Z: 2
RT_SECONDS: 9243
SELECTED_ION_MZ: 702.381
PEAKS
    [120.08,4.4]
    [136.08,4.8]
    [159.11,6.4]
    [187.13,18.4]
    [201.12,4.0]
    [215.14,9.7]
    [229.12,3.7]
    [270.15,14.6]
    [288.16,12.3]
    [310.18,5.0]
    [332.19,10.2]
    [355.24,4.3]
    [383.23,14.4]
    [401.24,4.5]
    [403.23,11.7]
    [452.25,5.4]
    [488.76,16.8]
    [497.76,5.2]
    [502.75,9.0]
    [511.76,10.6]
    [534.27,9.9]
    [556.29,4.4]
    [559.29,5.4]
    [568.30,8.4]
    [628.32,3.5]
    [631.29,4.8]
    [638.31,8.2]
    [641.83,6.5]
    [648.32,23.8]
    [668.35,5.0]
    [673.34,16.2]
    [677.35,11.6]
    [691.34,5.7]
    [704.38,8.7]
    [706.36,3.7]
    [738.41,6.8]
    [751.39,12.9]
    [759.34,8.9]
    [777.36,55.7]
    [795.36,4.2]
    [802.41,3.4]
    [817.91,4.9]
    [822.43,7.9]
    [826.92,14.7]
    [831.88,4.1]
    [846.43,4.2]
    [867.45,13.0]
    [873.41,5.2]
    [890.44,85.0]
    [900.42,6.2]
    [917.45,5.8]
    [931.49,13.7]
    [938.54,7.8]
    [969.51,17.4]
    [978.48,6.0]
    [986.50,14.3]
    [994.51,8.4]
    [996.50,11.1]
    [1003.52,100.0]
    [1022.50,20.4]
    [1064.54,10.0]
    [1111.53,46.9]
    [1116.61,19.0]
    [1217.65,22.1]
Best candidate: SVTILLENMAGQK
Match confidence: 99%
Modifications: none
Chemical formula: C60H106N16O20S
Cleavages seen: 9 of 12
Protein: Endonuclease IV APN (BN1205_082440, B9QDU2)
Residues: 519-531
Protein's organism: Toxoplasma gondii
Observed mass: 1402.747 Da
Order taken from the database: S1-V2, G11-K13
Fragment ions: y9 at 1003.52 | y8 at 890.44 | y7 at 777.36 | y6 at 648.32 | y11 at 1217.65 | y10 at 1116.61 | b3-H2O at 270.15 | b4-H2O at 383.23 | y9-NH3 at 986.50 | b3 at 288.16 | y4 at 403.23 | y3 at 332.19 | y5 at 534.27 | internal TI at 215.14 | y7-H2O at 759.34 | a2 at 159.11 | y8-NH3 at 873.41 | y6-NH3 at 631.29 | b4 at 401.24 | internal VT at 201.12
Probable co-eluting peptide: ELYERPPHLFAIADAAYK (3+, m/z 702.04): y2 at 310.18 | y4 at 452.25 | b5 at 691.34 | y8 at 822.43 | y9 at 969.51 | b8 at 1022.50

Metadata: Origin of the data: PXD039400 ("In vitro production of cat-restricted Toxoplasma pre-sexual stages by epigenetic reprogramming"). Species listed for the study: Homo sapiens and Toxoplasma gondii RH. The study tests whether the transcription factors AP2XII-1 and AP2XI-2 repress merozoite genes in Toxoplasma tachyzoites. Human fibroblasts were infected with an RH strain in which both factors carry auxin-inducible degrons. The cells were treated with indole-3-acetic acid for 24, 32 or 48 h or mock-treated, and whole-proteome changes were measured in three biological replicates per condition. Digestion: trypsin. Instrument of acquisition: Q Exactive HF.